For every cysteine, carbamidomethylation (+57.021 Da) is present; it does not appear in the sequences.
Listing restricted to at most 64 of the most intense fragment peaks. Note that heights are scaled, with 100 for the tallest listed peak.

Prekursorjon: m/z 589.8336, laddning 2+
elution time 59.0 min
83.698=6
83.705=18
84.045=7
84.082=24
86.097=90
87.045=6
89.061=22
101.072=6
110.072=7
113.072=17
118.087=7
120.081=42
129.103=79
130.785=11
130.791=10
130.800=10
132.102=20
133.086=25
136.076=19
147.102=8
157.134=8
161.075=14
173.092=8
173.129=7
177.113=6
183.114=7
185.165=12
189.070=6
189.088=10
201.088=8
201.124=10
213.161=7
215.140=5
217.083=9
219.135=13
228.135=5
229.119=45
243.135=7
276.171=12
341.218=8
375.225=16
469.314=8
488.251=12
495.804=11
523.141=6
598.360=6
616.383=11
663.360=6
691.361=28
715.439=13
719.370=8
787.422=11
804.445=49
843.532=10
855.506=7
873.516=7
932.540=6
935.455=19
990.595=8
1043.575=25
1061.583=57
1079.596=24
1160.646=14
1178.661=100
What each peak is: 118.087 (y1), 375.225 (y3), 715.439 (y6), 843.532 (y7), 990.595 (y8), 495.804 (y8++), 189.070 (b2), 691.361 (b6), 804.445 (b7), 932.540 (b8), 1061.583 (b9), 229.119 (y2-H2O), 787.422 (b7-NH3), 1043.575 (b9-H2O), 161.075 (a2), 1178.661 (parent), 341.218 (NLL internal), 469.314 (KNLL internal), 84.045 (imm. E-H2O), 84.082 (imm. K-NH3), 86.097 (imm. L/I), 120.081 (imm. F)
Candidate: GMFKNLLKEV (prob. 0.99)
PTMs: none | Share of listed intensity explained: 53% | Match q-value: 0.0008 | Source protein: DNA-directed RNA polymerase II subunit RPB2 (POLR2B, P30876) | Protein positions: 406-415 | Taxon: Homo sapiens | Precursor neutral mass: 1177.653 Da | Residues the ladder does not order: G1-M2, N5-L6

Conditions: Species of origin: Homo sapiens. The sample: strain: hiPSC22; material: cells; treatment: interferon gamma; dose: 40 ng/mL; time: 72 hours; extract: MHC class I immunoprecipitation (W6/32). Protease treatment was omitted before the peptides were measured. Acquired on Q Exactive HF.